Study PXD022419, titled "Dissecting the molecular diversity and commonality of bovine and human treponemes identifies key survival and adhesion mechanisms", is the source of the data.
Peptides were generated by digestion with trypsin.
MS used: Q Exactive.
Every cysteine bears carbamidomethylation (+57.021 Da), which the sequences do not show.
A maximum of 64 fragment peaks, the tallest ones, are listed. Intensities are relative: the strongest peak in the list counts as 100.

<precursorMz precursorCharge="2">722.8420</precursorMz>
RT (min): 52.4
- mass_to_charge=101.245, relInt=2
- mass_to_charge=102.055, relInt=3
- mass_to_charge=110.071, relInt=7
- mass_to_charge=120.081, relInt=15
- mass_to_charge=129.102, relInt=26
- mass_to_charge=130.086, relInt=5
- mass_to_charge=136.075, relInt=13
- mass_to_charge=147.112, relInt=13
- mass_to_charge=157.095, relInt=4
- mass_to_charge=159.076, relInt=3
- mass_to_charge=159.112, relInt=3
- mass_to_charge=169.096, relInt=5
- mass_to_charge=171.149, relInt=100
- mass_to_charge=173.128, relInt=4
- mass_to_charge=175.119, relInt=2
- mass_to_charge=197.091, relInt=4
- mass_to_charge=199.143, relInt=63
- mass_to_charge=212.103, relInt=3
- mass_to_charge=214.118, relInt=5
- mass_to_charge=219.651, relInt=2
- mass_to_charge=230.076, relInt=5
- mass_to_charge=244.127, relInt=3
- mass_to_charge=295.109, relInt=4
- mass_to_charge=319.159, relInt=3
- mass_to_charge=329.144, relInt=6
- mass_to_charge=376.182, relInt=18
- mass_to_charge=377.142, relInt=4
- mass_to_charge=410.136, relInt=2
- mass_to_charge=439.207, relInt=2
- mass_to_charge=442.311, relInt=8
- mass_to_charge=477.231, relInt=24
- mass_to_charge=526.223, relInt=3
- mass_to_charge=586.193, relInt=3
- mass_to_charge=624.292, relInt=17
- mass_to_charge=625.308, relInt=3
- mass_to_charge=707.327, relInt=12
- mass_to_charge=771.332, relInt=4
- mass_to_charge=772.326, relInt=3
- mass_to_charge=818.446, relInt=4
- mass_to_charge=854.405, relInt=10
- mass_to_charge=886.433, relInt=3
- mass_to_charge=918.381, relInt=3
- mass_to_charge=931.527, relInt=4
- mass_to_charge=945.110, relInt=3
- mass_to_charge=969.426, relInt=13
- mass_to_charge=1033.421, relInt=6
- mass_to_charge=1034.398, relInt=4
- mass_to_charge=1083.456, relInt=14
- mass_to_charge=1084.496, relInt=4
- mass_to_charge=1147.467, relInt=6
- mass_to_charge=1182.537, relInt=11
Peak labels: 147.112 is y1 | 319.159 is y3 | 376.182 is y4 | 477.231 is y5 | 624.292 is y6 | 771.332 is y7 | 1033.421 is y9 | 1147.467 is y10 | 199.143 is b2 | 129.102 is y1-18 | 130.086 is y1-17 | 244.127 is y2-18 | 854.405 is y8-64 | 969.426 is y9-64 | 1182.537 is y11-64 | 171.149 is a2 | 159.076 is int. TG | 214.118 is int. VN | 230.076 is int. ND | 295.109 is int. FM(ox) | 329.144 is int. VND | 377.142 is int. NDF | 410.136 is int. DFM(ox) | 120.081 is imm(F)
What it could be:
#1 VVVNDFM(ox)FTGGDK (very strong)
PTMs: oxidation on M7
Calculated monoisotopic mass: 1443.6704 Da
Matched intensity: 75%
Bonds covered: 9 of 12
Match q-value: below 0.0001
Protein match: 5'-Nucleotidase C-terminal domain-containing protein (HMPREF9195_01411, A0AA87NRB0)
Residues: 480-492